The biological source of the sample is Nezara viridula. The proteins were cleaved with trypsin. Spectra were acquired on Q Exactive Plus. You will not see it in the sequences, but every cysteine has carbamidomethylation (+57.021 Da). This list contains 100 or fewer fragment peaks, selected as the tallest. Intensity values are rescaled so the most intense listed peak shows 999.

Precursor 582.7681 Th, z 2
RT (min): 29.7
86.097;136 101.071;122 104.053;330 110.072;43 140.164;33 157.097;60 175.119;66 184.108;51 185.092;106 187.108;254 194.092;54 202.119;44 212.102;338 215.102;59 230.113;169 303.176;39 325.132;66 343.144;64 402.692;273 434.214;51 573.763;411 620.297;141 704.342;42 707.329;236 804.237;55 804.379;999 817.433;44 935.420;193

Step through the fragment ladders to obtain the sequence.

The precursor sits at m/z 582.7681 with charge 2+, so the neutral mass is 1163.522 Da.

y ladder from the C-terminus, baseline water + proton = 19.018:
y1 175.119: +156.101 = R
y2 303.176: +128.057 = Q
y3 434.214: +131.038 = M
y4 620.297: +186.083 = W
y5 707.329: +87.032 = S
y6 804.379: +97.050 = P
y7 935.420: +131.041 = M
From the last y ion to the whole peptide (MH+): 229.11 = a gap that fits Q + T (order open)

These singly charged ions give only part of the sequence: <gap 229.11>MPSWMQR.

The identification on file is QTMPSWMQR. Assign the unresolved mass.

229.11 Da is QT, whose residues add up to 229.106.
Whole peptide: calculated 1163.522 Da, measured 1163.522.

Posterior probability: 0.99
Peaks accounted for: 101.071 is a1, 104.053 is imm(M), 157.097 is internal-PS-CO, 175.119 is y1, 185.092 is internal-PS, 202.119 is a2, 212.102 is b2-H2O, 230.113 is b2, 303.176 is y2, 343.144 is b3-H2O, 402.692 is y6++, 434.214 is y3, 573.763 is precursor-H2O++, 620.297 is y4, 707.329 is y5, 804.379 is y6, 935.420 is y7